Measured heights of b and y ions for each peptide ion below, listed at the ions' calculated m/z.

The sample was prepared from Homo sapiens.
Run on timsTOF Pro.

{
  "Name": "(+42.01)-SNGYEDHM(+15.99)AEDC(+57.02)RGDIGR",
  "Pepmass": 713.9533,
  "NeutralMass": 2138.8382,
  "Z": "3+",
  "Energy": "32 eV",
  "peaks": [[244.093, 673, "b2"], [301.114, 999, "b3"], [345.224, 584, "y3"], [417.206, 972, "y7++"], [464.178, 652, "b4"], [474.719, 578, "y8++"], [517.273, 197, "y5"], [539.241, 306, "y9++"], [574.759, 679, "y10++"], [593.220, 360, "b5"], [648.277, 462, "y11++"], [716.806, 537, "y12++"], [774.320, 591, "y13++"], [838.841, 632, "y14++"], [898.318, 374, "b15++"], [920.373, 482, "y15++"], [948.432, 333, "y8"], [948.884, 163, "y16++"], [954.860, 517, "b16++"], [1192.421, 360, "b10"]]
}

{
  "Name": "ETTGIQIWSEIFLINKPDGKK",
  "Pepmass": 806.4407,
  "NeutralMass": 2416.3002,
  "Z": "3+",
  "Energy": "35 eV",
  "peaks": [[332.229, 779, "y3"], [389.167, 621, "b4"], [502.251, 536, "b5"], [544.309, 548, "y5"], [580.345, 695, "y10++"], [744.925, 585, "y13++"], [786.447, 853, "y7"], [837.964, 999, "y14++"], [894.506, 682, "y15++"], [899.531, 743, "y8"], [958.536, 792, "y16++"], [1015.078, 621, "y17++"], [1043.588, 597, "y18++"], [1094.112, 573, "y19++"], [1159.683, 268, "y10"]]
}

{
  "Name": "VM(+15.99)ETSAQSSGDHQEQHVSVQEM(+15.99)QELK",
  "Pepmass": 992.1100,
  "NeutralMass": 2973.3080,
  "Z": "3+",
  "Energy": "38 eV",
  "peaks": [[247.111, 935, "b2"], [376.154, 999, "b3"], [477.201, 693, "b4"], [564.233, 532, "b5"], [635.271, 177, "b6"], [664.333, 564, "y5"], [736.364, 902, "y12++"], [763.329, 725, "b7"], [850.361, 806, "b8"], [1019.468, 935, "y17++"], [1091.477, 693, "b20++"], [1106.500, 870, "y19++"], [1107.535, 709, "y9"], [1109.442, 338, "b11"], [1170.530, 774, "y20++"], [1206.048, 854, "y21++"], [1246.500, 548, "b12"], [1300.088, 161, "y23++"]]
}